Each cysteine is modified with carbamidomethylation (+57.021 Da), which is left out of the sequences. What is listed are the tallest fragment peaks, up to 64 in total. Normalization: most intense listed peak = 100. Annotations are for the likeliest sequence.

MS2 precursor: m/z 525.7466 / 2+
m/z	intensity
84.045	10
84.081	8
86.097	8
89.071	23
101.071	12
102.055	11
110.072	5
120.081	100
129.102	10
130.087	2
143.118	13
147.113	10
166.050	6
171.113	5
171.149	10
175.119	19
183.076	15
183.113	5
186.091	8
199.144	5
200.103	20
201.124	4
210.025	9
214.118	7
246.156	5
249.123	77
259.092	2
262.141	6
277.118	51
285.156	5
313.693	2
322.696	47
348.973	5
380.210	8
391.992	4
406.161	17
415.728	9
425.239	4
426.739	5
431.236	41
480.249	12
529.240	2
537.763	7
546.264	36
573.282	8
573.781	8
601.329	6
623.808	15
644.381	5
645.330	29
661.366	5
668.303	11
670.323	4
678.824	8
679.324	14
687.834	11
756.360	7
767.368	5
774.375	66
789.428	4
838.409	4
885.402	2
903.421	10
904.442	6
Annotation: 175.119: y1+ | 246.156: y2+ | 431.236: y4+ | 546.264: y5+ | 645.330: y6+ | 774.375: y7+ | 903.421: y8+ | 277.118: b2+ | 406.161: b3+ | 529.240: y5-NH3+ | 756.360: y7-H2O+ | 885.402: y8-H2O+ | 249.123: a2+ | 200.103: QA internal | 259.092: EE internal | 84.045: imm E-H2O | 101.071: imm Q | 102.055: imm E | 120.081: imm F
Interpretation: FEEVDGQAR - 99%
PTMs: none
Elemental formula: C44H67N13O17
Calculated mass: 1049.4778 Da
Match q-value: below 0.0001
Protein: Probable non-ribosomal peptide synthetase (PA2402, Q9I179)
Taxon: Pseudomonas aeruginosa
Neutral mass: 1049.479 Da
Order not shown by the fragments: G6-Q7

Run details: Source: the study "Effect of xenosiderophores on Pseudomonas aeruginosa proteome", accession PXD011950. Derived from Pseudomonas aeruginosa PAO1. The sample: strain: PAO1; material: cell lysate; medium: iron-starvation medium. Protein digestion was performed with trypsin. The experiment used Q Exactive as its mass spectrometer.